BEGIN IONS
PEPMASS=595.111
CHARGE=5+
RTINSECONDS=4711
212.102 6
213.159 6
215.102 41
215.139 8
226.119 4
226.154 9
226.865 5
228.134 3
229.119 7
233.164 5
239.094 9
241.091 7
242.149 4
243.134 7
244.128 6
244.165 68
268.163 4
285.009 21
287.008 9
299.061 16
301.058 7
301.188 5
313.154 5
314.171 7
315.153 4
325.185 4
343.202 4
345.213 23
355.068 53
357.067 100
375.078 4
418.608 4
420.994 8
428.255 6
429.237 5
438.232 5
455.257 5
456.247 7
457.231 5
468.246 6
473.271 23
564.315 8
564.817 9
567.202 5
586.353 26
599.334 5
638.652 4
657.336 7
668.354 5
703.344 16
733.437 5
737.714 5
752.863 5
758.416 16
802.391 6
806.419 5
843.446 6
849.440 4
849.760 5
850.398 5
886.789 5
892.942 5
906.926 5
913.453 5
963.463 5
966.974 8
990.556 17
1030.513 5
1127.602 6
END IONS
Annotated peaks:
b2: 215.102
y2-H2O: 226.154
y4-H2O²⁺: 228.134
y2: 244.165
b3: 314.171
y3: 345.213
y4-H2O: 455.257
y4-NH3: 456.247
int DVLE: 457.231
y4: 473.271
y10²⁺: 564.315
y10²⁺ iso1: 564.817
y5: 586.353
y6: 733.437
b14²⁺: 802.391
y23³⁺: 886.789
y9: 990.556
y18²⁺: 1030.513
y10: 1127.602
First choice: VDVLEDKLKGEMMDLQHGSLFLQTPK
Posterior probability: 0.90
PTMs: none
Molecular formula: C131H215N33O41S2
Protein match: L-lactate dehydrogenase B chain (LDHB, P07195)
Protein's organism: Homo sapiens
Measured neutral mass: 2970.519 Da
Stretches of unproven order: V1-D2, L4-L8, K9-D14, L15-Q16, G18-L20, P25-K26

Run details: Organism(s): Homo sapiens. Recorded for this sample: clinical group: rheumatoid arthritis; material: CD4+ T cells; treatment: tocilizumab; time: 4 months; method: LC-MS/MS Q Exactive. Fragmentation method: HCD.